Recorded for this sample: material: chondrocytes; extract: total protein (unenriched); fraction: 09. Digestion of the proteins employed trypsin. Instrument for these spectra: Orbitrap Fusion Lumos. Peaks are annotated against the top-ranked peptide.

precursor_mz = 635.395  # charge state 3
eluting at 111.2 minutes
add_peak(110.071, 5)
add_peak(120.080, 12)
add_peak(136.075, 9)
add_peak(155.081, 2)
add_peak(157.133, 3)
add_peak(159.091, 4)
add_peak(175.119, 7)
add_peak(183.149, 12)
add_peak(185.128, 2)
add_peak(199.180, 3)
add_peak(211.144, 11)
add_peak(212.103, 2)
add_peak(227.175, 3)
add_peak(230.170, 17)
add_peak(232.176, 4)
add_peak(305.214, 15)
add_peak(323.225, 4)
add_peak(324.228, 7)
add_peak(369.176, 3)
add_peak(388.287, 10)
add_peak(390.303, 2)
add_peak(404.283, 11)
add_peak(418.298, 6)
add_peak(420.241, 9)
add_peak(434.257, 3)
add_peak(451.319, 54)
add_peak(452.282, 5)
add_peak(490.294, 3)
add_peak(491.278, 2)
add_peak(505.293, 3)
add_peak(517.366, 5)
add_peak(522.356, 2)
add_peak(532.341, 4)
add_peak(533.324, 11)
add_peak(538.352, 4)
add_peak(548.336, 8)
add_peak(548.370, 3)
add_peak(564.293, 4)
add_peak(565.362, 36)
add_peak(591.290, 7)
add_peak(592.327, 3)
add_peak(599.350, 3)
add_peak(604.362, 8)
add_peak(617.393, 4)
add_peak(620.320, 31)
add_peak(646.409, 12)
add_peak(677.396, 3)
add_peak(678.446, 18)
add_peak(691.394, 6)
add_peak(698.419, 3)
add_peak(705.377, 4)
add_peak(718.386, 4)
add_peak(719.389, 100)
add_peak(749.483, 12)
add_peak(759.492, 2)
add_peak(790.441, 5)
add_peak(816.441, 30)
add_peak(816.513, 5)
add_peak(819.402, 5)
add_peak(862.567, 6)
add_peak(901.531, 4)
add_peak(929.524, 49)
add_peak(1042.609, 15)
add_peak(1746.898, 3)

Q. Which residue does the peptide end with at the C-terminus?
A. K = lysine.

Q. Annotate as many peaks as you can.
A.
719.389,b4
451.319,y1
929.524,b6
565.362,y2
620.320,b3
816.441,b5
678.446,y3
305.214,intact tag
1042.609,b7
749.483,y4
183.149,internal PI-CO
211.144,internal PI
420.241,b1
548.336,y2-NH3
324.228,internal PII
862.567,y5
691.394,a4
901.531,a6
157.133,internal LA-CO
592.327,a3
227.175,internal II
199.180,internal II-CO
491.278,b2
185.128,internal LA

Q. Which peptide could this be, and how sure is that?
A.
- [TMTpro]-DAEVPIILAINK[TMTpro] | 99%